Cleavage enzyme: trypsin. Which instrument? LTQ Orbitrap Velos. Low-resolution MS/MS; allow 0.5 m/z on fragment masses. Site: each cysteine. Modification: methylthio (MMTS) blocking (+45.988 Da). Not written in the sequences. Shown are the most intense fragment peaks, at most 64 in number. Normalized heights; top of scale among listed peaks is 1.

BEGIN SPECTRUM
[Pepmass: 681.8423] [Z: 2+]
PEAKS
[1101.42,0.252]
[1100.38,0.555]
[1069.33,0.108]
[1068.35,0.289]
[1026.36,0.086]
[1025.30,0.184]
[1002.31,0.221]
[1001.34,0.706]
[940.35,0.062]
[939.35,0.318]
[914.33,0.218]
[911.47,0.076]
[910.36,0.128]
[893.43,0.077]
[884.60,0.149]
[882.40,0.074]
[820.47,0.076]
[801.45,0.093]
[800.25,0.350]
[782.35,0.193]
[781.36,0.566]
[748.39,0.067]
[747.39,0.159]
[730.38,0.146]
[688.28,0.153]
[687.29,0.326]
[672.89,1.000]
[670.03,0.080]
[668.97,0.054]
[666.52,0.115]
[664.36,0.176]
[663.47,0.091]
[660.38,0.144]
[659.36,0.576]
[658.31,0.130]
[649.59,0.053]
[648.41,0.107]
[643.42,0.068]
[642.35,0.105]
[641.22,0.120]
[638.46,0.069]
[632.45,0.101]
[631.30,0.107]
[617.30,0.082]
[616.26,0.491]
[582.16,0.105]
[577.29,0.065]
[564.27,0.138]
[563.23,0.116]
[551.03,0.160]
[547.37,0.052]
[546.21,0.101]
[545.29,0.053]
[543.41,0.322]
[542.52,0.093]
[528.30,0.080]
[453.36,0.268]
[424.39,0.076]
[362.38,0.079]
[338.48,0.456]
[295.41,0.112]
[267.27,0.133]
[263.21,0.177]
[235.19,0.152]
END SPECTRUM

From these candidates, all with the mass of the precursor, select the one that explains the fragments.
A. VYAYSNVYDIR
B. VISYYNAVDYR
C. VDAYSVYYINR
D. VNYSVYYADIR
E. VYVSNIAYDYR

Candidate E, VYVSNIAYDYR. Ion types: b and y; matched: 4 for A, 5 for B, 2 for C, 3 for D and 16 for E.

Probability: 0.90
Annotated peaks:
235.19 → a2
263.21 → b2
362.38 → b3
453.36 → y3
545.29 → b5-H2O
546.21 → b5-NH3
551.03 → y9^2
563.23 → b5
616.26 → y4
617.30 → y4+i
658.31 → b6-H2O
659.36 → b6-NH3
660.38 → b6-NH3+i
672.89 → parent-H2O^2
687.29 → y5
688.28 → y5+i
730.38 → b7-NH3
747.39 → b7
748.39 → b7+i
800.25 → y6
882.40 → a8
893.43 → b8-NH3
910.36 → b8
911.47 → b8+i
914.33 → y7
1001.34 → y8
1002.31 → y8+i
1025.30 → b9
1026.36 → b9+i
1100.38 → y9
1101.42 → y9+i